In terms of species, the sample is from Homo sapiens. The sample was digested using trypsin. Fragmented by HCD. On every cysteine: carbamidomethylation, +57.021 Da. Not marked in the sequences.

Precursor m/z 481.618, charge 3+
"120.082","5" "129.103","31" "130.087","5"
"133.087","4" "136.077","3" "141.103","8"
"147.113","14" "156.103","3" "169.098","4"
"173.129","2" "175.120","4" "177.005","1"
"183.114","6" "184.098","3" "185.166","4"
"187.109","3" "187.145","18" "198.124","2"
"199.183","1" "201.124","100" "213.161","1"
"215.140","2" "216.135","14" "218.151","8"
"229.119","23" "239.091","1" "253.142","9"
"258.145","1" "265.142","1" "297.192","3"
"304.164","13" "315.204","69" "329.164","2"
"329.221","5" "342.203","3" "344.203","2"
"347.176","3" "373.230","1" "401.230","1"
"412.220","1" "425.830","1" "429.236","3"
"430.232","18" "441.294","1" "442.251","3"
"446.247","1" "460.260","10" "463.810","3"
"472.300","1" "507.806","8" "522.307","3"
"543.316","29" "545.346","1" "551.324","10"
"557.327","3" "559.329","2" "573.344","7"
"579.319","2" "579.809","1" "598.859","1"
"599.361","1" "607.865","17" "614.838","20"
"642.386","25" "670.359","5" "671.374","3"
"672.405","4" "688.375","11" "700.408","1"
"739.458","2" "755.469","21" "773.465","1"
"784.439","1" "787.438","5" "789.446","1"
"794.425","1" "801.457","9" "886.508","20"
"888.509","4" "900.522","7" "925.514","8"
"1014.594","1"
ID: DLLSKMLVIDPAK 0.99
PTMs: none; Elemental formula: C65H115N15O19S; Calculated monoisotopic mass: 1441.8214 Da; Share of listed intensity explained: 77%; Bond coverage: 11 of 12; From protein: Mitogen-activated protein kinase 10 (MAPK10, P53779); Location: 334-346; Protein's organism: Homo sapiens
Fragment assignments: y1-18 (129.103), y1-17 (130.087), int(PA-28) (141.103), y1 (147.113), int(PA) (169.098), int(LV-28) (185.166), int(SK-18) (198.124), a2 (201.124), int(LV) (213.161), int(SK) (216.135), y2 (218.151), b2 (229.119), y3-18 (297.192), y3 (315.204), int(SKM-18) (329.164), int(LSK) (329.221), b3 (342.203), int(MLV) (344.203), int(SKM) (347.176), int(KML) (373.230), b7^2 (401.230), y4-18 (412.220), b4 (429.236), y4 (430.232), b8-17^2 (442.251), int(LSKM) (460.260), int(KMLV) (472.300), y9^2 (507.806), y5 (543.316), y10^2 (551.324), b5 (557.327), y11-18^2 (598.859), y11-18^2 13C (599.361), y11^2 (607.865), y6 (642.386), b6-18 (670.359), b6 (688.375), y7 (755.469), a7 (773.465), b7 (801.457), y8 (886.508), b8 (900.522)